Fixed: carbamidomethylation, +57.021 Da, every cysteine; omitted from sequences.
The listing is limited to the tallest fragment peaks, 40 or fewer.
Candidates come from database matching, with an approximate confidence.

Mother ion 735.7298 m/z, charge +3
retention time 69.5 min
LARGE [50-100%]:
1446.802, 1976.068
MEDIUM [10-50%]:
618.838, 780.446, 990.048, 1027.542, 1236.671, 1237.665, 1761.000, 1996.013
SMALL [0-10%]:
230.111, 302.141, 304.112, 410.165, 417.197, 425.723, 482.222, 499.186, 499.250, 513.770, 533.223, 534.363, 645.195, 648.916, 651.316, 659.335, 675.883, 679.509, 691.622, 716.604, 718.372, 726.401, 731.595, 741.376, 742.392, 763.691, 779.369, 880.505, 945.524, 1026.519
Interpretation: TQSESLLPLPLPNRPGSVGDK (confidence 0.90)
Chemical formula: C96H161N27O32
Calculated mass: 2204.1801 Da
Mass error: -5.7 ppm
Share of listed intensity explained: 63%
Backbone bonds with an ion: 8 of 20
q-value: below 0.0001
From protein: Fibronectin (fn1b, A0A8D0D7V2)
Position in protein: 2073-2093
Measured neutral mass: 2204.168 Da
Order not fixed by the main ion series: T1-Q2, S3-E4, P8-L9, P10-L11, P12-R14, P15-K21
Fragment matches:
m/z 659.335: y7
m/z 1026.519: y10
m/z 513.770: y10^2
m/z 1236.671: y12
m/z 618.838: y12^2
m/z 1446.802: y14
m/z 780.446: y15^2
m/z 880.505: y17^2
m/z 1976.068: y19
m/z 230.111: b2
m/z 533.223: b5
m/z 741.376: b7-H2O
m/z 304.112: internal SES
m/z 417.197: internal SESL
m/z 1237.665: y12 M+1

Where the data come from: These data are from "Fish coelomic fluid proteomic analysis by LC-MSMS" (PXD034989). Digested with trypsin. Instrument used: timsTOF Pro.